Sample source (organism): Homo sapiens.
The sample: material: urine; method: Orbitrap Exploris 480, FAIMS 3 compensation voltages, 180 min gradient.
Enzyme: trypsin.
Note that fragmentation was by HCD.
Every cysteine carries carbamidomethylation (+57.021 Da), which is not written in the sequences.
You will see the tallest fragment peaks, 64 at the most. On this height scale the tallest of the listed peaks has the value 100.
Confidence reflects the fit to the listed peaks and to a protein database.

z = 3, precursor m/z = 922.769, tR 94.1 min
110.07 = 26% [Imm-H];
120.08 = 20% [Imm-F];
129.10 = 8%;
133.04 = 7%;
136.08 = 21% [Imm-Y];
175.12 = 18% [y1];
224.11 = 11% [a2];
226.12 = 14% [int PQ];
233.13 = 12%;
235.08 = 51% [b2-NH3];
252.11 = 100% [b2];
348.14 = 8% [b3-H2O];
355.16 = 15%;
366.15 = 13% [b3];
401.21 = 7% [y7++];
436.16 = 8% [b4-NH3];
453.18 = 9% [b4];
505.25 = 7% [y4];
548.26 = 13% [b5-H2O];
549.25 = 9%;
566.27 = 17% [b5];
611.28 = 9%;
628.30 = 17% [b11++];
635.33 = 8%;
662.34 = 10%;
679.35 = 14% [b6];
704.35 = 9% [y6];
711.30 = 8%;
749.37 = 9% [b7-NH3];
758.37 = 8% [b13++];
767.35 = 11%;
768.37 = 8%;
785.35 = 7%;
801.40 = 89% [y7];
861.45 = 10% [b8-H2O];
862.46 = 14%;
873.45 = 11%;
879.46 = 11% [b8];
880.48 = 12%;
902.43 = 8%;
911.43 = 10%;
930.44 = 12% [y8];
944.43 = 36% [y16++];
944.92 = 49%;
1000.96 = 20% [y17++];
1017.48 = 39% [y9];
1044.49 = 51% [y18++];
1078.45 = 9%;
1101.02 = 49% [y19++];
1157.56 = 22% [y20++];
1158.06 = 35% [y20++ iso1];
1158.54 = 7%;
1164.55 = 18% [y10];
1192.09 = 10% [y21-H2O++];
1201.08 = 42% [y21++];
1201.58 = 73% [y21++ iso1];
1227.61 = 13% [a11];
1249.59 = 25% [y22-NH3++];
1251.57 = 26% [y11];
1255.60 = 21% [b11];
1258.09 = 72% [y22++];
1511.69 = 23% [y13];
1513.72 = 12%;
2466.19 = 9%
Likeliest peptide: NHNSLLSLPQEPYSFSEPAQQAMR plus a sodium ion in place of a proton (+21.982 Da), site not determined
Est. probability: 0.90
From protein: Lysosomal alpha-glucosidase (GAA, P10253); Protein positions: 673-696; Measured neutral mass: 2765.285 Da